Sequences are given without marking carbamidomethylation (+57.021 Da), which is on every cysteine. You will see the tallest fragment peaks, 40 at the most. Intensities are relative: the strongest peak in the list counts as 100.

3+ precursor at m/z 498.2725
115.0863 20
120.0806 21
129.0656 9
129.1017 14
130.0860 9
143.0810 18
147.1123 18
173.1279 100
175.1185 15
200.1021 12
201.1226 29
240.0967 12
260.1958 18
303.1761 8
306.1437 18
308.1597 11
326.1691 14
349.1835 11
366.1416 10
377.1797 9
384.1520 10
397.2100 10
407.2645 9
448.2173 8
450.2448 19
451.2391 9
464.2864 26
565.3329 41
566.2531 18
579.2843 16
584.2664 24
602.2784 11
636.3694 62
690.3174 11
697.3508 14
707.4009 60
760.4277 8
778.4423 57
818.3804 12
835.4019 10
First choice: TVEGAGSIAAATGFIK
Est. probability: 0.99
Not ruled out: none
PTMs: none
Theoretical neutral mass: 1491.7933 Da
Precursor mass error: +1.6 ppm
Bond coverage: 10 of 15
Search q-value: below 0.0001
Fragment annotation: 115.0863 = int. AA-CO; 120.0806 = Imm-F; 129.0656 = int. GA; 129.1017 = y1-H2O+; 130.0860 = y1-NH3+; 143.0810 = int. AA; 147.1123 = y1+; 173.1279 = a2+; 201.1226 = b2+; 260.1958 = y2+; 306.1437 = int. TGF; 377.1797 = int. ATGF; 407.2645 = y3+; 464.2864 = y4+; 565.3329 = y5+; 584.2664 = b7-H2O+; 602.2784 = b7+; 636.3694 = y6+; 697.3508 = b8-H2O+; 707.4009 = y7+; 760.4277 = y8-H2O+; 778.4423 = y8+

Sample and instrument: The study covers Macaca mulatta and Rattus norvegicus. Proteolytic enzyme: trypsin. Run on Q Exactive.